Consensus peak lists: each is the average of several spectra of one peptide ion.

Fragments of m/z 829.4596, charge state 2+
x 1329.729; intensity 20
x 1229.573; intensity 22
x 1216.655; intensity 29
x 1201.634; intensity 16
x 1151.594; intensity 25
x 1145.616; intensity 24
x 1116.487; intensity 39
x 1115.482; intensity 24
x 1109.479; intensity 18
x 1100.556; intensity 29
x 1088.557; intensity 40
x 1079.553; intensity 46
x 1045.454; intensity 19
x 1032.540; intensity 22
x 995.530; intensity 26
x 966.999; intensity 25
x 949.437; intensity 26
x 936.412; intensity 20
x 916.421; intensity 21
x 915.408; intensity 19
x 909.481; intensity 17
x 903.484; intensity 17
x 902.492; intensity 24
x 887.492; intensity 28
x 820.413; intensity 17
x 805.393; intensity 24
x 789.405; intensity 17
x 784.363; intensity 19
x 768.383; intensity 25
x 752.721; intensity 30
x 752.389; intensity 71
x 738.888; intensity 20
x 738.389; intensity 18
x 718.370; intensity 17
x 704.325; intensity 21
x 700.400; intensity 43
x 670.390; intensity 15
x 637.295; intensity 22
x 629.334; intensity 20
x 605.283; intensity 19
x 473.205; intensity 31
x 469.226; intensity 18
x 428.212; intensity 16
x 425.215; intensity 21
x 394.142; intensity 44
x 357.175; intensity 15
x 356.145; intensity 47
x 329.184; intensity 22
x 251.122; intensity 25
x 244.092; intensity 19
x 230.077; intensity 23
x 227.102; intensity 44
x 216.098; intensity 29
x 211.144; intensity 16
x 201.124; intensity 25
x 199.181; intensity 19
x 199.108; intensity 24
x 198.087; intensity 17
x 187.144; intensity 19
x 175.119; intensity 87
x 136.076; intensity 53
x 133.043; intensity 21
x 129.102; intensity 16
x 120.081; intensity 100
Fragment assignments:
175.119,y(1)
216.098,b(2)
1216.655,y(11)
1145.616,y(10)
1032.540,y(9)
329.184,b(3)
1329.729,y(12)
738.389,b(7)-NH3
198.087,b(2)-H2O
903.484,y(8)
670.390,y(6)-H2O
Proposed peptide: NTILALEQSGELLTR (99%)
Chemical formula: C71H124N20O25
Calculated mass: 1656.9046 Da
Explained intensity: 17%
Backbone bonds with an ion: 7 of 14
Taxon: Escherichia coli

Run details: The sample was taken from Escherichia coli. The data were collected using HCD fragmentation.